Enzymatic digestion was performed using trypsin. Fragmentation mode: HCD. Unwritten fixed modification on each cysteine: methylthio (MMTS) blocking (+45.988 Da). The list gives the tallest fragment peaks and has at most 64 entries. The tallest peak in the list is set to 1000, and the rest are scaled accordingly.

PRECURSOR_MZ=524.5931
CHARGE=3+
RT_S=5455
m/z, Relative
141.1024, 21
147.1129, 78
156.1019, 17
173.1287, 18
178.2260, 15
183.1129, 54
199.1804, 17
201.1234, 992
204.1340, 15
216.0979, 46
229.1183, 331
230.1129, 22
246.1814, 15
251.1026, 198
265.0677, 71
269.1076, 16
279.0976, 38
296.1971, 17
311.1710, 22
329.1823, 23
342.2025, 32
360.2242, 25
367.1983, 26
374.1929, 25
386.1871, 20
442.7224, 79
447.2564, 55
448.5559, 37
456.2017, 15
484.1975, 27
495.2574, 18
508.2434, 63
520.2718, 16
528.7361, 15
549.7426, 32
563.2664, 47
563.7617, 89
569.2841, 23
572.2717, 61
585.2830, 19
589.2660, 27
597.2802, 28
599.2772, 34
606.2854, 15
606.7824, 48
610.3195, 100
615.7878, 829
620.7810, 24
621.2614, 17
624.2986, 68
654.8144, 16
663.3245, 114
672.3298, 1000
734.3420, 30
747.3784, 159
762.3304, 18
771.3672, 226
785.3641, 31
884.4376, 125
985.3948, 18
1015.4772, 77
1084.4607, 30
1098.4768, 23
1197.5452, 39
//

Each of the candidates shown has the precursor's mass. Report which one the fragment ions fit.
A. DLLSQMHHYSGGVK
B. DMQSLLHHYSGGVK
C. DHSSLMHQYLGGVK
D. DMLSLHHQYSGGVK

Answer: A
The matched b and y ions number 18 for A, 11 for B, 4 for C and 7 for D.

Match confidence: 99%
Assigned peaks: 672.3298: y12^2 | 201.1234: a2 | 615.7878: y11^2 | 229.1183: b2 | 251.1026: internal YS | 747.3784: y7 | 884.4376: y8 | 663.3245: y12-18^2 | 610.3195: y6 | 563.7617: y10-17^2 | 442.7224: y8^2 | 147.1129: y1 | 1015.4772: y9 | 508.2434: y9^2 | 572.2717: y10^2 | 447.2564: y5 | 606.7824: b10^2 | 563.2664: b9^2 | 216.0979: internal SQ | 448.5559: y12^3 | 342.2025: b3 | 484.1975: internal SQMH | 360.2242: y4 | 374.1929: y7^2 | 329.1823: internal LSQ | 311.1710: internal LSQ-18 | 269.1076: internal MH | 246.1814: y2
Another precursor seems to contribute: DYFEQYGK (2+), giving 204.1340: y2 | 279.0976: b2 | 367.1983: y3 | 495.2574: y4 | 624.2986: y5 | 771.3672: y6